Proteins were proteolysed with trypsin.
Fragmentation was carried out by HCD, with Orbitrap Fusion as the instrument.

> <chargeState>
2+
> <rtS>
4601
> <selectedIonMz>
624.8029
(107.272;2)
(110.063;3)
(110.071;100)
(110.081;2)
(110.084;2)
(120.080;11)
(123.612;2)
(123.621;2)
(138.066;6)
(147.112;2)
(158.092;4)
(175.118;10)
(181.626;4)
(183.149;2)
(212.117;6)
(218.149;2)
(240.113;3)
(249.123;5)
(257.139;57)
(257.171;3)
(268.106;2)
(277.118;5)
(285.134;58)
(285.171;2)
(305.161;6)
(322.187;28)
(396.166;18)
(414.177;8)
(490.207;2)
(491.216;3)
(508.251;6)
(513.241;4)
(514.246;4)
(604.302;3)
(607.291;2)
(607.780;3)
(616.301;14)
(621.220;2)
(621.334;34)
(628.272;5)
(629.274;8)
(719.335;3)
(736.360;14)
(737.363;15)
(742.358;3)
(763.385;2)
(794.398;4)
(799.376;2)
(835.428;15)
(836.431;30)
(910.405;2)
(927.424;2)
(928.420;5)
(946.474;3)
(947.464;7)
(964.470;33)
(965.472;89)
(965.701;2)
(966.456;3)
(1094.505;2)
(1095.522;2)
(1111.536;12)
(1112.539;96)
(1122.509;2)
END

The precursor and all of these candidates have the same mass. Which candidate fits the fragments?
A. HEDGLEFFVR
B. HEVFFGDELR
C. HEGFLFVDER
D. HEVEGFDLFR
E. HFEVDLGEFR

Choose E, HFEVDLGEFR. b and y ions matched: 2 for A, 4 for B, 2 for C, 4 for D and 13 for E.

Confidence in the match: confident
What each peak is: 175.118 is y1+ | 322.187 is y2+ | 508.251 is y4+ | 621.334 is y5+ | 736.360 is y6+ | 835.428 is y7+ | 964.470 is y8+ | 1111.536 is y9+ | 285.134 is b2+ | 414.177 is b3+ | 513.241 is b4+ | 628.272 is b5+ | 927.424 is b8+ | 158.092 is y1-NH3+ | 305.161 is y2-NH3+ | 604.302 is y5-NH3+ | 719.335 is y6-NH3+ | 1094.505 is y9-NH3+ | 396.166 is b3-H2O+ | 257.139 is a2+ | 249.123 is int. FE-CO | 277.118 is int. FE | 491.216 is int. FEVD | 110.071 is Imm-H | 120.080 is Imm-F